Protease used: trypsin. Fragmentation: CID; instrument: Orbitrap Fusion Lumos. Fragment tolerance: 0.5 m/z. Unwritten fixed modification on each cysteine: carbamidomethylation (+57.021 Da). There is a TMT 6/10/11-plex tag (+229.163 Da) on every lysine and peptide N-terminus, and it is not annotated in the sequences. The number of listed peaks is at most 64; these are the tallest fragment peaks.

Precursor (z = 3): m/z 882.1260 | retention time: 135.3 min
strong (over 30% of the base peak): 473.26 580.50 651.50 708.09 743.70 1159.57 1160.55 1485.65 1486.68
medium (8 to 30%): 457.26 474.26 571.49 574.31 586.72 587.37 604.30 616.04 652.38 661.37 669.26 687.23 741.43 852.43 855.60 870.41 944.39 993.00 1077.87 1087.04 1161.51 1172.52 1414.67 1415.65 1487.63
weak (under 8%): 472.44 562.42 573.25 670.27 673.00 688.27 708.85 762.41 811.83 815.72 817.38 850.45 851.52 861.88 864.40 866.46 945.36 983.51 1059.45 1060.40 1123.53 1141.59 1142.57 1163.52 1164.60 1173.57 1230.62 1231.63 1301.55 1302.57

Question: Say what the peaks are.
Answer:
y2+: 473.26
y2+ iso1: 474.26
y3+: 574.31
y9++: 580.50
b8++: 586.72
y10++: 616.04
b9++: 651.50
y4+: 661.37
b10++: 708.09
b11++: 743.70
y5+: 762.41
b6+: 944.39
b6+ iso1: 945.36
b16-H2O++: 983.51
b7+: 1059.45
b7+ iso1: 1060.40
y9-H2O+: 1141.59
y9+: 1159.57
y9+ iso1: 1160.55
b8+: 1172.52
b8+ iso1: 1173.57
y10+: 1230.62
y10+ iso1: 1231.63
b9+: 1301.55
b9+ iso1: 1302.57
b10+: 1414.67
b11+: 1485.65

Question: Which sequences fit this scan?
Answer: EEDVEIDIELAPGDQTSTPK, probability 0.99

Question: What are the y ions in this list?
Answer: y2, y3, y4, y5, y9 and y10.